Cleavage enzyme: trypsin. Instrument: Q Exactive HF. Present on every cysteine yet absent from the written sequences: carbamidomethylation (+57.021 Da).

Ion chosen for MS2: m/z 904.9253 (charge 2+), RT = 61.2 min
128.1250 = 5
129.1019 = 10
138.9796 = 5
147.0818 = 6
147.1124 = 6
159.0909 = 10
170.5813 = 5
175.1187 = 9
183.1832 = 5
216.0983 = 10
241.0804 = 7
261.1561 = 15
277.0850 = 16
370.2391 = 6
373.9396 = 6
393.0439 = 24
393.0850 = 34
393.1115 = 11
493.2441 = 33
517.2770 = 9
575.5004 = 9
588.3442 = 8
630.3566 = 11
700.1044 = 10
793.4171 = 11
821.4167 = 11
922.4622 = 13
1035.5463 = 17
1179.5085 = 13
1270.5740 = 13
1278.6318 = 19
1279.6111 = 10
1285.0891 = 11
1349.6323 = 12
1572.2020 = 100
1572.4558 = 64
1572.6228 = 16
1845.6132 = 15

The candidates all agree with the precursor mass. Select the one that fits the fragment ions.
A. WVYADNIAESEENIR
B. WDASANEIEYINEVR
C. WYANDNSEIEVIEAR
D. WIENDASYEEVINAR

Answer: B

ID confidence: confident, 99%
Peak identities:
immonium W: 159.0909
y1+: 175.1187
y4+: 517.2770
y5+: 630.3566
y6+: 793.4171
y7+: 922.4622
y8+: 1035.5463
y10+: 1278.6318